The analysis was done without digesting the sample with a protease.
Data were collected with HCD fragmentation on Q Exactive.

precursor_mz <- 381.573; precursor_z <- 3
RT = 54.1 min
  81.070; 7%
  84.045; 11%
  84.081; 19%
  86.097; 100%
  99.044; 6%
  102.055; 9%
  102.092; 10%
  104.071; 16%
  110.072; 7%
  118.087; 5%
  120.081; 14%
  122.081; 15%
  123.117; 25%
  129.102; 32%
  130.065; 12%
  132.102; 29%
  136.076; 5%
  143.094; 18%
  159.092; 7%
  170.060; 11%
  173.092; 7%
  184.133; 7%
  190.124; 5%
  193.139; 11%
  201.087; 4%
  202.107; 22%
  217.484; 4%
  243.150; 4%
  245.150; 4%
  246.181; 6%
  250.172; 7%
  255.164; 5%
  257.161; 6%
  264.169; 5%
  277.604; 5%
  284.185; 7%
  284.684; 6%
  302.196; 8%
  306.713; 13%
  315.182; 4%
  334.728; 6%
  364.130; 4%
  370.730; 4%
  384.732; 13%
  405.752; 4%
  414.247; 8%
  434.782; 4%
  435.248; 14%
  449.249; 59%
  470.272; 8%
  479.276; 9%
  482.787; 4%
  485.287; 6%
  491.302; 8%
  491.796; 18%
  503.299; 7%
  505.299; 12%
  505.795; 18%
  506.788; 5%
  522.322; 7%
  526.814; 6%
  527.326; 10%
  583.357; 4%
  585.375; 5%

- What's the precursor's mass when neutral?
  M = (m/z − 1.00728) × 3 = 1141.697 Da.

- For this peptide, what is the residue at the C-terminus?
  It is valine (V).

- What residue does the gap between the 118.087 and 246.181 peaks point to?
  Peak-to-peak difference 128.094; matches lysine (K), residue mass 128.095.

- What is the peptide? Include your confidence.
  - REKLIAWKV (99%)

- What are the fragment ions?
  84.045 → E-H2O immonium
84.081 → K-NH3 immonium
86.097 → L/I immonium
102.055 → E immonium
118.087 → y1
159.092 → W immonium
246.181 → y2
255.164 → b4-H2O++
264.169 → b4++
414.247 → b3
485.287 → y4-H2O
503.299 → y4
527.326 → b4

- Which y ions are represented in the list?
  y1, y2 and y4.

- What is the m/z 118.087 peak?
  m/z 118.087: y1, the last residue (V), charge 1+.